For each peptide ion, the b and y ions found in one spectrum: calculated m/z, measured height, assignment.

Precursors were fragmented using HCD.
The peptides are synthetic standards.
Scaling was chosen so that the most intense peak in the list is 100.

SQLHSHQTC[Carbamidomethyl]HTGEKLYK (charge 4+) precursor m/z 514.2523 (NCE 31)
mz[147.113] = 20 = y1
mz[216.098] = 62 = b2
mz[310.176] = 12 = y2
mz[329.182] = 4 = b3
mz[345.670] = 6 = b6^2+
mz[406.181] = 7 = b10^3+
mz[409.699] = 9 = b7^2+
mz[419.737] = 12 = y7^2+
mz[423.260] = 3 = y3
mz[439.863] = 3 = b11^3+
mz[455.559] = 3 = y11^3+
mz[460.223] = 4 = b8^2+
mz[466.241] = 5 = b4
mz[501.245] = 62 = y12^3+
mz[530.256] = 13 = y13^3+
mz[553.273] = 4 = b5
mz[568.282] = 5 = y9^2+
mz[575.942] = 50 = y14^3+
mz[582.278] = 5 = b15^3+
mz[608.767] = 6 = b10^2+
mz[613.637] = 100 = y15^3+
mz[618.806] = 14 = y10^2+
mz[636.632] = 6 = b16^3+
mz[656.323] = 13 = y16^3+
mz[682.835] = 8 = y11^2+
mz[737.419] = 16 = y6
mz[751.364] = 7 = y12^2+
mz[794.880] = 26 = y13^2+
mz[816.371] = 4 = b14^2+
mz[838.467] = 12 = y7

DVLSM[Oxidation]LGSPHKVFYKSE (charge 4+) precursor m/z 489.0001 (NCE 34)
mz[148.060] = 100 = y1
mz[215.103] = 52 = b2
mz[235.092] = 16 = y2
mz[328.187] = 6 = b3
mz[363.187] = 18 = y3
mz[378.870] = 4 = y9^3+
mz[450.745] = 15 = y7^2+
mz[513.594] = 11 = y13^3+
mz[519.274] = 15 = y8^2+
mz[526.251] = 12 = y4
mz[542.605] = 10 = y14^3+
mz[567.801] = 25 = y9^2+
mz[611.317] = 10 = y10^2+
mz[639.828] = 38 = y11^2+
mz[640.837] = 10 = b12^2+
mz[673.319] = 12 = y5
mz[696.370] = 39 = y12^2+
mz[769.887] = 10 = y13^2+
mz[772.388] = 11 = y6
mz[900.483] = 8 = y7
mz[1134.594] = 3 = y9

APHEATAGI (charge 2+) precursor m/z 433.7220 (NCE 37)
mz[132.102] = 100 = y1
mz[169.097] = 5 = b2
mz[189.123] = 75 = y2
mz[218.103] = 1 = b4^2+
mz[260.160] = 3 = y3
mz[304.145] = 2 = b6^2+
mz[306.156] = 27 = b3
mz[361.208] = 1 = y4
mz[398.203] = 1 = y8^2+
mz[435.199] = 35 = b4
mz[506.236] = 15 = b5
mz[561.288] = 4 = y6
mz[607.283] = 16 = b6
mz[678.321] = 4 = b7
mz[735.342] = 8 = b8